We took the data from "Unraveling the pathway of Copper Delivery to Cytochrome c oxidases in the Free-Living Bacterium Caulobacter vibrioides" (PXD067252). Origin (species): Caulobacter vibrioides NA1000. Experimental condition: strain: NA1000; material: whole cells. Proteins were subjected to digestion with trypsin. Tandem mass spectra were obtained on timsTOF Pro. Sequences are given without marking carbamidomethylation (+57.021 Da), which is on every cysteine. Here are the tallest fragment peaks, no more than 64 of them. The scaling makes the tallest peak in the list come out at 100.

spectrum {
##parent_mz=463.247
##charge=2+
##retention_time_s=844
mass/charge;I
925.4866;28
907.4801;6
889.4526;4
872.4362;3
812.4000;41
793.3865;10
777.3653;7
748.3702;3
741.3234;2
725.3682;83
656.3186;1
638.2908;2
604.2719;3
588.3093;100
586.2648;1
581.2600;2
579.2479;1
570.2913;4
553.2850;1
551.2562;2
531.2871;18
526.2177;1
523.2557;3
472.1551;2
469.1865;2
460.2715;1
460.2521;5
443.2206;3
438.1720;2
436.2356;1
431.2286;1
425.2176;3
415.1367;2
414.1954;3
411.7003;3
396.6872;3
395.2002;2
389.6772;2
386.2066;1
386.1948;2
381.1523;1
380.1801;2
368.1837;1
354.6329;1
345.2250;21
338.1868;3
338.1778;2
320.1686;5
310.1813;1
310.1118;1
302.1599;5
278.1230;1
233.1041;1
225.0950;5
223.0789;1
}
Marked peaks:
ion	m/z
y3	345.2250
y4	460.2521
y5	531.2871
y6	588.3093
y7	725.3682
y8	812.4000
b3	338.1778
b4	395.2002
b6	581.2600
b7	638.2908
y4-NH3	443.2206
y6-H2O	570.2913
b3-H2O	320.1686
a3	310.1813
parent	925.4866
HGAD internal	381.1523
Plausible peptides: {"LSHGADGLR": "99%"}
Mods: none | Molecular formula: C38H64N14O13 | Bonds covered: 7 of 8 | Protein: Probable glycine dehydrogenase (decarboxylating) subunit 2 (gcvPB, Q9A354) | Residues: 370-378 | Precursor neutral mass: 924.479 Da | Specificity: one end was not made by the enzyme | Order taken from the database: L8-R9